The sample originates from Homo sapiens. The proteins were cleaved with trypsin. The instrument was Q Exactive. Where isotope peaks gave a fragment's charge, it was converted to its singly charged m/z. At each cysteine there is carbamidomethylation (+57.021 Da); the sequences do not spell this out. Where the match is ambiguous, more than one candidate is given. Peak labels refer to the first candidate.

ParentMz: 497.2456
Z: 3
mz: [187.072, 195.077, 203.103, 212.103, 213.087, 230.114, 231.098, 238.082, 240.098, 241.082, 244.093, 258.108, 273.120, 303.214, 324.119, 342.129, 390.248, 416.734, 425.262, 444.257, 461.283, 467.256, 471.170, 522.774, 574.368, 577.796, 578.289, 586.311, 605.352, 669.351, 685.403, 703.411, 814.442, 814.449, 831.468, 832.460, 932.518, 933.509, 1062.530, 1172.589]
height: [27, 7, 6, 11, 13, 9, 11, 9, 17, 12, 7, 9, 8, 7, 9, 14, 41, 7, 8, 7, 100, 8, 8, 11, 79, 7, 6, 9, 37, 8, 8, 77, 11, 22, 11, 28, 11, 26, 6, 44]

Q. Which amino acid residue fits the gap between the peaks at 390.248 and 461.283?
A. The gap amounts to 71.035; the matching residue is alanine (A) at residue mass 71.037.

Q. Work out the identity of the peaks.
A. {"187.072": "GE internal", "203.103": "ET-CO internal", "212.103": "TQ-H2O internal", "213.087": "ET-H2O internal", "230.114": "TQ internal", "231.098": "ET internal", "240.098": "EQ-H2O internal", "244.093": "GGE internal", "258.108": "EQ internal", "303.214": "y(2)", "390.248": "y(3)", "444.257": "y(4)-NH3", "461.283": "y(4)", "522.774": "y(9)-NH3^2", "574.368": "y(5)", "586.311": "y(10)-H2O^2", "685.403": "y(6)-H2O", "703.411": "y(6)", "814.442": "y(7)-NH3", "831.468": "y(7)", "932.518": "y(8)", "1172.589": "y(10)-NH3"}

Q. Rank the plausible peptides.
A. GGGEQETQELASKR
Reliability: near certain, 99%

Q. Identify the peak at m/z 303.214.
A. At m/z 303.214 the ion is y(2), which denotes the last 2 residues (KR), charge 1+.

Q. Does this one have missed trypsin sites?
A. The sequence shows 1: after K13.

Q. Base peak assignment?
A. The ion y(4) accounts for m/z 461.283: the last 4 residues (ASKR), charge 1+.

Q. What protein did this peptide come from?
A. Transcriptional regulator protein Pur-beta (PURB, Q96QR8), residues 25 to 38.